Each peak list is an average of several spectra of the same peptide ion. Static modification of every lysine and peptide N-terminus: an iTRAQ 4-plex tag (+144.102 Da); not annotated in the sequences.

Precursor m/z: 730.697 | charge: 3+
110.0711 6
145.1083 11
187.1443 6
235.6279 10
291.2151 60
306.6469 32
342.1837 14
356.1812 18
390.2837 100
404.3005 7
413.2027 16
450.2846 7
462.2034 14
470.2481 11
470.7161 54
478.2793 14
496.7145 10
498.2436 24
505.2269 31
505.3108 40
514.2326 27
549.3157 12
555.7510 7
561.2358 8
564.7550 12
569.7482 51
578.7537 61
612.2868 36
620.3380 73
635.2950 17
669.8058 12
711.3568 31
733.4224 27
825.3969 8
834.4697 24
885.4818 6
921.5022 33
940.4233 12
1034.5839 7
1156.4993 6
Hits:
- ESHNVNDSELSTIDDVK	near certain
Monoisotopic mass: 2189.0692 Da | Explained intensity: 88%
Fragment matches:
y(2) 390.2837
y(4) 620.3380
b(9)++ 578.7537
y(1) 291.2151
b(7)++ 470.7161
b(9)-H2O++ 569.7482
y(3) 505.3108
b(4) 612.2868
y(7) 921.5022
b(4)++ 306.6469
b(8)-H2O++ 505.2269
b(5) 711.3568
b(8)++ 514.2326
y(5) 733.4224
b(3) 498.2436
y(6) 834.4697
b(5)++ 356.1812
b(10)++ 635.2950
b(6)++ 413.2027
b(7)-NH3++ 462.2034
b(7) 940.4233
b(11)-H2O++ 669.8058
tag ion 145.1083
a(3) 470.2481
b(6) 825.3969
y(8) 1034.5839
b(9) 1156.4993
imm. H 110.0711

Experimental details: The sample is from Plasmodium falciparum. The fragments were produced by HCD.